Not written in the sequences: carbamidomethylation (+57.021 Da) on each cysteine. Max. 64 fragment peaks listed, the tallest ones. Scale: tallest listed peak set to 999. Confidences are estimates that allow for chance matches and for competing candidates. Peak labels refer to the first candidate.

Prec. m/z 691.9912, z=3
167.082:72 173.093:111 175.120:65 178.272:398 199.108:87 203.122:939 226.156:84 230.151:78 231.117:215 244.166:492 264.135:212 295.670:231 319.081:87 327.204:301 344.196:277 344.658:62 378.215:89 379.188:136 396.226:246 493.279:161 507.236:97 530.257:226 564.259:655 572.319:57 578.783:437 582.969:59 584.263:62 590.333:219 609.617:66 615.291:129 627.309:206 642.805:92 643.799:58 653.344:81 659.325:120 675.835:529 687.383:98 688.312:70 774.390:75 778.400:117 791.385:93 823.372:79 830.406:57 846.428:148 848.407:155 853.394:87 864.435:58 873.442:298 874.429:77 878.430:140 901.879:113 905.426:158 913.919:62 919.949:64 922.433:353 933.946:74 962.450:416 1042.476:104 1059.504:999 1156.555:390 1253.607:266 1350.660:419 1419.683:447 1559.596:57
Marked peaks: 175.12 is y1 +R, 507.24 is y4 +MNS, 564.26 is y5 +G, 791.39 is y7 +NL, 848.41 is y8 +G, 905.43 is y9 +G, 962.45 is y10 +G, 1059.50 is y11 +P, 530.26 is y11++, 1156.56 is y12 +P, 578.78 is y12++, 1253.61 is y13 +P, 627.31 is y13++, 1350.66 is y14 +P, 675.84 is y14++, 922.43 is y18++, 615.29 is y18+++, 231.12 is b2 +VM, 1042.48 is y11-NH3, 1419.68 is y15-H3PO4, 774.39 is y16-H3PO4++, 873.44 is y18-H3PO4++, 913.92 is y18-NH3++, 203.12 is a2, 199.11 is PT internal, 230.15 is TK internal, 327.20 is PTK internal, 688.31 is PTKS(+79.97)PP internal
Sequence: VMPTKS(+79.97)PPPPGGGNLGMNSR, 95%
Elemental formula: C84H141N26O29PS2 | Mass error: -0.9 ppm | Explained intensity: 64% | Bond coverage: 12 of 19 | Observed mass: 2072.952 Da

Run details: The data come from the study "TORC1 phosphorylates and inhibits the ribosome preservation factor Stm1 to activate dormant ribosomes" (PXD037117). Organisms in this study: Saccharomyces cerevisiae and Homo sapiens. Sample conditions: extract: phosphopeptides (Fe(III)-IMAC enrichment). Spectra from Orbitrap Fusion Lumos.